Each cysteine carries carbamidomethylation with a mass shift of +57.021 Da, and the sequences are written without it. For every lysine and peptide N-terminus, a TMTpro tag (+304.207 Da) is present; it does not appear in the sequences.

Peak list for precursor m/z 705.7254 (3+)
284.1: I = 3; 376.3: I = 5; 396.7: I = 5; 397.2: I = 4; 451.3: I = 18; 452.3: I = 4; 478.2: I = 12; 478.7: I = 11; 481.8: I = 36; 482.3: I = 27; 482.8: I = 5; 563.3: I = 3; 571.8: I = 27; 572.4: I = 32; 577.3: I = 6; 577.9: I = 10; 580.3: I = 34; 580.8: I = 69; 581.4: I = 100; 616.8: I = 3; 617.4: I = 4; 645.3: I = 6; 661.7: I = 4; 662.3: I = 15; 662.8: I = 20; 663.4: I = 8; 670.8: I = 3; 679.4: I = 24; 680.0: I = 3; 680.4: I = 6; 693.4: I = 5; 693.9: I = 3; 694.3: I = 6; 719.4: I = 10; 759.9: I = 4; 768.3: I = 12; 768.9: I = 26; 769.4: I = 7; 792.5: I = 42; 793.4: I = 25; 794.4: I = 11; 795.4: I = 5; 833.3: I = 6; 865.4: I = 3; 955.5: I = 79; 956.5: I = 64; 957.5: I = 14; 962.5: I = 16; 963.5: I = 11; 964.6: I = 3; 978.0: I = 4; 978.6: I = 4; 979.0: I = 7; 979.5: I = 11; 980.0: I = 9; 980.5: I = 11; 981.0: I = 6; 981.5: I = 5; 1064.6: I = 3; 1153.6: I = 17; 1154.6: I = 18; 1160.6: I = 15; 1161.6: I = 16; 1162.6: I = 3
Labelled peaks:
b1 376.3
y1 451.3
y1 M+1 452.3
b6(2+) 478.2
y6(2+) 481.8
y2-NH3 563.3
y8-H2O(2+) 571.8
b8(2+) 577.3
y2 580.3
y8(2+) 580.8
b9-H2O(2+) 616.8
y9(2+) 662.8
y3 679.4
b4 693.4
b11(2+) 719.4
b12(2+) 768.9
b5 792.5
b5 M+1 793.4
y4 794.4
y4 M+1 795.4
y5 865.4
b6 955.5
y6 962.5
y6 M+1 963.5
b8 1153.6
y8 1160.6
Assignment: APYGVYPTPADVEK (very high, 99%)
PTMs: only the fixed ones; Calculated mass: 2114.1545 Da; Intensity explained: 53%; Cleavages seen: 10 of 13; From protein: Chorismate synthase (aroC, A0A291Q388); Protein positions: 180-193; Species: Streptomyces formicae; Residues the ladder does not order: P2-G4, P7-T8

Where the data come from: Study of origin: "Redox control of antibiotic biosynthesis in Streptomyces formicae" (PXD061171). The sample was obtained from Streptomyces formicae. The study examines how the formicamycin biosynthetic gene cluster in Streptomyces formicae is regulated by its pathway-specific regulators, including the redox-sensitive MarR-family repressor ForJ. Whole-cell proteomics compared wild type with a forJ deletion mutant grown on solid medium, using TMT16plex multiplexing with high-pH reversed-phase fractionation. Biomass from SFM agar (5 days, cellophane) lysed in SDS, chloroform/methanol precipitation, trypsin digestion in SDC, TMT16plex labelling, pooled, high-pH reversed-phase fractionation, LC-MS/MS on Orbitrap Eclipse. Recorded for this sample: material: whole-cell biomass; medium: SFM agar; time: 5 days growth. The digest was prepared with trypsin. Acquisition: CID on Orbitrap Eclipse. Low-resolution MS/MS; allow 0.5 m/z on fragment masses.